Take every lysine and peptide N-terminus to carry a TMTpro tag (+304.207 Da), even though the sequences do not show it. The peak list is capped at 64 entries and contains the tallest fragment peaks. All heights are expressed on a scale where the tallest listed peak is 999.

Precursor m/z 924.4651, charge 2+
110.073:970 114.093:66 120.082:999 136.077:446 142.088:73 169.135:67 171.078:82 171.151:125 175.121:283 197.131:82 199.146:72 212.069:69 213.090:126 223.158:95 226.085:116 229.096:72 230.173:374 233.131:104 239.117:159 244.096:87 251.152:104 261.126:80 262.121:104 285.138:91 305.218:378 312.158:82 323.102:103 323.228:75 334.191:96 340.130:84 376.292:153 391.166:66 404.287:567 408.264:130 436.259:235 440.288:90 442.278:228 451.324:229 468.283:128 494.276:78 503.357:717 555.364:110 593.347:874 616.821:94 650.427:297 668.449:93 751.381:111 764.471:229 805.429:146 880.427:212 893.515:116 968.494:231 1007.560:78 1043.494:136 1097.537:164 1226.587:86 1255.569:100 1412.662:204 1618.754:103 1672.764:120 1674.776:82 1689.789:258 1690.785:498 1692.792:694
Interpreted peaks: imm(Y) at 136.077 | y1 at 175.121 | cleaved tag at 305.218 | int(PDV) at 312.158 | a1 at 408.264 | b1 at 436.259 | y4 at 494.276 | y5 at 593.347 | b3 at 751.381 | y7 at 805.429 | b4 at 880.427 | y8 at 968.494 | b5 at 1043.494 | y9 at 1097.537 | y10 at 1226.587 | b7 at 1255.569 | y11 at 1412.662
Top candidate: MWEEYPDVYGVR
ID confidence: near certain, 99%
Alternative assignments: none found
Elemental formula: C79[13C]7H123N17[15N]2O24S
Calculated mass: 1846.8885 Da
Error: +14.7 ppm
Explained intensity: 29%
Bonds covered: 8 of 11
Measured neutral mass: 1846.916 Da
Order taken from the database: P6-D7, Y9-V11

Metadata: Organism: Mus musculus. Trizol phase separation; XRNAX interphase extraction after 254 nm UV crosslinking, silica purification, RNase A; trypsin digestion, on-column TMT labelling, high-pH fractionation; nano-LC PepMap C18, Q Exactive HF-X, HCD, data-dependent acquisition. Experimental condition: material: whole brain. enzyme=trypsin. These are HCD spectra acquired on Q Exactive HF-X.